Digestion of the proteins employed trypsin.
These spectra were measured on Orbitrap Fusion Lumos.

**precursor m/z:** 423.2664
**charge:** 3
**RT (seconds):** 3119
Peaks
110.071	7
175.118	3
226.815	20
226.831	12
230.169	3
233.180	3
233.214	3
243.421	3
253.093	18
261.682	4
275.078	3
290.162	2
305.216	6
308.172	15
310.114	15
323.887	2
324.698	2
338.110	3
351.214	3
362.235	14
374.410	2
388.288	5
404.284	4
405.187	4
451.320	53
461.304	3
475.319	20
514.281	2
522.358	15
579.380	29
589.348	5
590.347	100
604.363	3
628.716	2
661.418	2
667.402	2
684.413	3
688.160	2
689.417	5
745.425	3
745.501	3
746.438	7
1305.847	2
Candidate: (+304.21)-GIDVGAK(+304.21)
Probability correct: 98%
Modifications: a TMTpro tag on the N-terminus and a TMTpro tag on K7
Calculated mass: 1266.7793 Da
Error: -1.5 ppm
Explained intensity: 61%
Neutral mass: 1266.777 Da
Order not shown by the fragments: none
Peak labels: 261.682 [y2^2]; 305.216 [intact tag]; 362.235 [b1]; 451.320 [y1]; 475.319 [b2]; 522.358 [y2]; 579.380 [y3]; 590.347 [b3]; 661.418 [y4-17]; 689.417 [b4]; 746.438 [b5]